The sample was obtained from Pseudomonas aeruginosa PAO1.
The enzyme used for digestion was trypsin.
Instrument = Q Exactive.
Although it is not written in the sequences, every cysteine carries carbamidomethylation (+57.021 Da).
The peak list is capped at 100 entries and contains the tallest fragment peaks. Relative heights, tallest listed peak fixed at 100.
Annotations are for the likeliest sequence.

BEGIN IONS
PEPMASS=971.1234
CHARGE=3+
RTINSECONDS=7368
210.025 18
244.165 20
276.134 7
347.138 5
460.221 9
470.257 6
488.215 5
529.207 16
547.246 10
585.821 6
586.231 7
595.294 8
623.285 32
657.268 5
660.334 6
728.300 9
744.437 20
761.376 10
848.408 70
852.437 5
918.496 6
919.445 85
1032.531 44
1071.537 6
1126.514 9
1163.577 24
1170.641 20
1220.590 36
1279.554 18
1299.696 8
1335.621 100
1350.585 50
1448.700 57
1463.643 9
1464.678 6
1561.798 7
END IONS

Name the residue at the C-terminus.
Residue: arginine (R).

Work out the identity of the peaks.
y4 (547.246), y5 +I (660.334), y6 +T (761.376), y8 +AS (919.445), y9 +L (1032.531), y10 +M (1163.577), y11 +G (1220.590), y12 +N(deam) (1335.621), y13 +L (1448.700), y14 +I (1561.798), y16++ +AA (852.437), b4 (460.221), b5 +Y (623.285), b7 +PQ (848.408), b12 (1279.554), b13 +A (1350.585), b14 +I (1463.643), a5 (595.294), int SMQ (347.138), int PQGMD (529.207), int PQGMDG (586.231)

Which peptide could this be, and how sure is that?
* LSMQYPQGMDGAAILN(deam)GMLASTIENER, 99%

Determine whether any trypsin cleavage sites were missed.
None.